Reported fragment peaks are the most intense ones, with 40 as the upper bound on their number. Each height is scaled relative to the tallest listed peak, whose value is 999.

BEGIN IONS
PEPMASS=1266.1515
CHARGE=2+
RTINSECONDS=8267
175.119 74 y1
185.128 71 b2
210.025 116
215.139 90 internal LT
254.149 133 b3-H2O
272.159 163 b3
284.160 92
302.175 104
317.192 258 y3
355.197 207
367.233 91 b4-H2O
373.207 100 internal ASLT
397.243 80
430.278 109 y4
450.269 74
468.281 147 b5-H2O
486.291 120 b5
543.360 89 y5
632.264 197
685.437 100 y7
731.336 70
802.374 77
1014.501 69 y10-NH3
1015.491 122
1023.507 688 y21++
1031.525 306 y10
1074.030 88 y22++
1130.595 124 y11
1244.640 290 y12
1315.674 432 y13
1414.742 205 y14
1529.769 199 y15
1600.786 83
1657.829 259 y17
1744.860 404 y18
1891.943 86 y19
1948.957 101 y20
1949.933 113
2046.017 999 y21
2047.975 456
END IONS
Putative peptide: LASLTPGFSGADVANVCNEAALIAAR
Conf.: 99%
Elemental formula: C109H179N31O36S
Calculated monoisotopic mass: 2530.2850 Da
Error: +1.4 ppm
Intensity explained: 76%
Cleavages seen: 19 of 25
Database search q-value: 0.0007
Precursor neutral mass: 2530.288 Da

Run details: Organisms in this study: Homo sapiens and Mus musculus. Proteins were proteolysed with trypsin. Tandem mass spectra were obtained on Q Exactive.